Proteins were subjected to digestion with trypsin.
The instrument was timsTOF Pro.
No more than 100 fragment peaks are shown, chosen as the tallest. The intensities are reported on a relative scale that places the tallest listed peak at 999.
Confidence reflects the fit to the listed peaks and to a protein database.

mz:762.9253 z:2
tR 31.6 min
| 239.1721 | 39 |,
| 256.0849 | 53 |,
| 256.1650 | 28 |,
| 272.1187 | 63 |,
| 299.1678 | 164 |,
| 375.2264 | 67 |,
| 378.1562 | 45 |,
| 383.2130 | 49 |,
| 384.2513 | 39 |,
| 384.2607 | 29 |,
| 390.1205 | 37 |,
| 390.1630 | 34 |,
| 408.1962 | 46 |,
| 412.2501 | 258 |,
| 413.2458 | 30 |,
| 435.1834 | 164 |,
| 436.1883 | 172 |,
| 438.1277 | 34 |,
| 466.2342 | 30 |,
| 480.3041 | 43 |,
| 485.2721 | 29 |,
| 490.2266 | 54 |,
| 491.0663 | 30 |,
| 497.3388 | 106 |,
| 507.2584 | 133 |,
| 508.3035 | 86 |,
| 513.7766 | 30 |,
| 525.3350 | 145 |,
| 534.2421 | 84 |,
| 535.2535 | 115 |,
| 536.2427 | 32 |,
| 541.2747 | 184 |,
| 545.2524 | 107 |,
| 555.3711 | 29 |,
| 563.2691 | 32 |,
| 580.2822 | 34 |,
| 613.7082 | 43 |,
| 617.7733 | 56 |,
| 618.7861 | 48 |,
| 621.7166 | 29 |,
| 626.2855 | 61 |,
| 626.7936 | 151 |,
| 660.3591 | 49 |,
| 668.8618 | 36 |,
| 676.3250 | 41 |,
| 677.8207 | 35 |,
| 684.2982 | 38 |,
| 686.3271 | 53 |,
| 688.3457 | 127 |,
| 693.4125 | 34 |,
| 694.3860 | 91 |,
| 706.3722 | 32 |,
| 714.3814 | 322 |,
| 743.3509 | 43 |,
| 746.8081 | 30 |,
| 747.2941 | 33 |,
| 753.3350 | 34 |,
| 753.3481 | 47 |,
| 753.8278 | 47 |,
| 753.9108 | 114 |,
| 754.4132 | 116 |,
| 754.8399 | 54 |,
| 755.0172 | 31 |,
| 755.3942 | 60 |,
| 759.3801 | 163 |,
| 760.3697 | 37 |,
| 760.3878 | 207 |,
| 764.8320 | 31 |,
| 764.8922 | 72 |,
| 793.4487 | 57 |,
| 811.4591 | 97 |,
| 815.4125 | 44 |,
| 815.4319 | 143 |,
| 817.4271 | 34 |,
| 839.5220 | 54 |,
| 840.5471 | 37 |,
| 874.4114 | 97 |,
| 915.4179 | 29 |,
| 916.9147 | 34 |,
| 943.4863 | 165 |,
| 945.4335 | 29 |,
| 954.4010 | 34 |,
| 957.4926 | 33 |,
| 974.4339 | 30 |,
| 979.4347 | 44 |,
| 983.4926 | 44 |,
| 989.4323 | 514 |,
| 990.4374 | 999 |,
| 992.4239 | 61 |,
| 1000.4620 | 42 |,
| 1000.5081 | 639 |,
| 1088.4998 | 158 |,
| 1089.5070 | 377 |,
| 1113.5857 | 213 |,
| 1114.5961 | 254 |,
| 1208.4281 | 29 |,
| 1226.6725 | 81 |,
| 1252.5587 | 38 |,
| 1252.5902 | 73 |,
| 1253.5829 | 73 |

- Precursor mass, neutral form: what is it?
  It comes to 1523.836 Da, via (m/z − 1.00728) × 2.

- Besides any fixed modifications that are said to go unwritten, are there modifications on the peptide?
  No reportable modification.

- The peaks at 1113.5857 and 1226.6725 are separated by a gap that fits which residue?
  Delta = 113.0868; match: leucine or isoleucine (L/I) (residue mass 113.0841).

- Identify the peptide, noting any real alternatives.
  LGQILGQTPQNLSR
Chance of being right: 0.99

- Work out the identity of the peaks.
  375.2264 y3, 714.3814 y6, 815.4319 y7, 943.4863 y8, 1000.5081 y9, 1113.5857 y10, 1226.6725 y11, 706.3722 y13^2, 299.1678 b3, 412.2501 b4, 525.3350 b5, 811.4591 b8, 668.8618 y12-H2O^2, 508.3035 b5-NH3, 793.4487 b8-H2O, 497.3388 a5, 753.9108 p-H2O^2, 754.4132 p-NH3^2, 1114.5961 y10 iso1

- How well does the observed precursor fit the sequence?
  A theoretical m/z of 762.9283 puts the error at -3.9 ppm.

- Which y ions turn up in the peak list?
  y3, y6, y7, y8, y9, y10, y11 and y13.

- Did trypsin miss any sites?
  No site was missed.

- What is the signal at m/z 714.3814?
  The identity of the m/z 714.3814 peak is y6: the last 6 residues (PQNLSR), charge 1+.